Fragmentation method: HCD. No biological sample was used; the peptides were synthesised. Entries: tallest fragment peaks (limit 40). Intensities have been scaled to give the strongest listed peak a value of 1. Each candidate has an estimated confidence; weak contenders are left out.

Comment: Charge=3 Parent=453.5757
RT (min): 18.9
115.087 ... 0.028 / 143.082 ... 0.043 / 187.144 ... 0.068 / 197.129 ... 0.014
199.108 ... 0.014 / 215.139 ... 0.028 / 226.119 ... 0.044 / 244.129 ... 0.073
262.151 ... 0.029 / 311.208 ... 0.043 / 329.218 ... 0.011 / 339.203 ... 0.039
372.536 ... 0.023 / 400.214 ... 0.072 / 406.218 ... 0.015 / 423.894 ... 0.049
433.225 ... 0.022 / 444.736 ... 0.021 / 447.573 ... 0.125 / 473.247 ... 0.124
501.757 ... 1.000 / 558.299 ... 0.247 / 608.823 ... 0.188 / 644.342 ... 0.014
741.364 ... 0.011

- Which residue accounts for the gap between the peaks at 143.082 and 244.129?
  Gap of 101.047 observed, consistent with residue mass 101.048 for threonine (T).

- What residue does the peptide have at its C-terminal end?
  The residue is arginine (R).

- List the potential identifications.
  AATLGGGGGGLRESR (confidence 99%)

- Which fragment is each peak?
  115.087 is a2+ | 143.082 is b2+ | 187.144 is internal TL-CO | 197.129 is internal TL-H2O | 215.139 is internal TL | 226.119 is b3-H2O+ | 244.129 is b3+ | 262.151 is y2+ | 339.203 is b4-H2O+ | 372.536 is y12+++ | 406.218 is y13+++ | 444.736 is y9++ | 447.573 is p-H2O+++ | 473.247 is y10++ | 501.757 is y11++ | 558.299 is y12++ | 608.823 is y13++ | 644.342 is y14++